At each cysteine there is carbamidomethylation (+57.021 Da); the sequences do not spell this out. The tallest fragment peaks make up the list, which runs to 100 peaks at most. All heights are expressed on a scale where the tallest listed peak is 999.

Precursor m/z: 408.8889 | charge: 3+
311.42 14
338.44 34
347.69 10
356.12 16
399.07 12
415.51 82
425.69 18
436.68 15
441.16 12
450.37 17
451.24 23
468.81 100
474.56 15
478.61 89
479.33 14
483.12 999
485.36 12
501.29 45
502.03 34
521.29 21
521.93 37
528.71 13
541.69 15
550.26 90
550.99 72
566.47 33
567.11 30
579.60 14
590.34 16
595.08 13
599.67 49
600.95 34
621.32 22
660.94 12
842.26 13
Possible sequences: {"LFHAPEFVHK": 0.80}
Marked peaks:
m/z 483.12: y8++
m/z 566.47: b5
m/z 451.24: b4-H2O

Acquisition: The sample under study is from Oryza sativa. Experimental condition: material: undifferentiated cultured cells; extract: tryptic digest. The peptides come from proteins digested with trypsin. Data acquired on LTQ Orbitrap. Expect fragment mass errors of up to 0.5 m/z.